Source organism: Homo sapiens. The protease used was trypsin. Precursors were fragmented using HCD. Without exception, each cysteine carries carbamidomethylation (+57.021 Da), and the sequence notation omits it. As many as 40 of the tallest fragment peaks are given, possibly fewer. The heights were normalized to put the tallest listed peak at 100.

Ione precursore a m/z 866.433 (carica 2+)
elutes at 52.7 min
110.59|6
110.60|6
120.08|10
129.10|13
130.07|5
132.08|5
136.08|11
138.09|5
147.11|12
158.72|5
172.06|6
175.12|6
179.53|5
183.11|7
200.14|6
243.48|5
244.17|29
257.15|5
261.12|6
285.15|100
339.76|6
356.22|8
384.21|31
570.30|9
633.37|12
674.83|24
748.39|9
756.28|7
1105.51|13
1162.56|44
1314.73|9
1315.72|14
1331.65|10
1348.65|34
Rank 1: [+42.0106]-ELVWGEDLDKNFPK
Match probability: 99%
Chemical formula: C80H118N18O25; Intensity explained: 72%; Source protein: Protein-lysine methyltransferase METTL21C (METTL21C, Q5VZV1); Position in protein: 169-182; Protein's organism: Homo sapiens
Peak assignments:
110.59|6 = n/a
110.60|6 = n/a
120.08|10 = imm F
129.10|13 = y1-H2O
130.07|5 = n/a
132.08|5 = n/a
136.08|11 = n/a
138.09|5 = n/a
147.11|12 = y1
158.72|5 = n/a
172.06|6 = b1
175.12|6 = n/a
179.53|5 = n/a
183.11|7 = n/a
200.14|6 = n/a
243.48|5 = n/a
244.17|29 = y2
257.15|5 = a2
261.12|6 = n/a
285.15|100 = b2
339.76|6 = n/a
356.22|8 = a3
384.21|31 = b3
570.30|9 = b4
633.37|12 = y5
674.83|24 = y11 2+
748.39|9 = y6
756.28|7 = n/a
1105.51|13 = n/a
1162.56|44 = y10
1314.73|9 = n/a
1315.72|14 = n/a
1331.65|10 = n/a
1348.65|34 = y11